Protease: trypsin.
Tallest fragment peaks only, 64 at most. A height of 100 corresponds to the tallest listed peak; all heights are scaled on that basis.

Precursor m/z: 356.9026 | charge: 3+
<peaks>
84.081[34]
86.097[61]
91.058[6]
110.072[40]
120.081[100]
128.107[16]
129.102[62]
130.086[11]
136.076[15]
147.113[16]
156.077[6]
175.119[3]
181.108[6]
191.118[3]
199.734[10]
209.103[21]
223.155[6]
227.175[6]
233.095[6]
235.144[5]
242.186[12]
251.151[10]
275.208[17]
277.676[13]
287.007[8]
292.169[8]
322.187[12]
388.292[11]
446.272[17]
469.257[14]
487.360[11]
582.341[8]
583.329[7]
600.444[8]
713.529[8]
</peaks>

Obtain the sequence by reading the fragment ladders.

The neutral mass calculated from the precursor m/z 356.9026 and charge 3+ is 1067.686 Da.

y ladder, starting at 19.018 for water plus a proton, read from the C-terminus:
y1 147.113: +128.095 = K
y2 275.208: +128.095 = K
y3 388.292: +113.084 = L/I
y4 487.360: +99.068 = V
y5 600.444: +113.084 = L/I
y6 713.529: +113.085 = L/I
Remaining mass between the last y ion and MH+: 355.16 = unidentified residues

b series read N-terminus first; origin at a proton (1.007):
b? 469.257: +468.250 = unidentified residues
b? 582.341: +113.084 = L/I

These steps get as far as <gap 355.16>LLVLKK, leaving the gaps open. L is written for L/I.

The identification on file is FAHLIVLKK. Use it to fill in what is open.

355.16: FAH, 355.164 by calculation
The peptide's calculated mass is 1067.686 Da.

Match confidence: 0.99
Peak annotations: K-NH3 immonium 84.081; L/I immonium 86.097; H immonium 110.072; F immonium 120.081; y1-H2O 129.102; y1-NH3 130.086; y1 147.113; AH-CO internal 181.108; a2 191.118; AH internal 209.103; HL-CO internal 223.155; LI internal 227.175; LK internal 242.186; HL internal 251.151; y2 275.208; AHL internal 322.187; y3 388.292; b4 469.257; y4 487.360; b5 582.341; y5 600.444; y6 713.529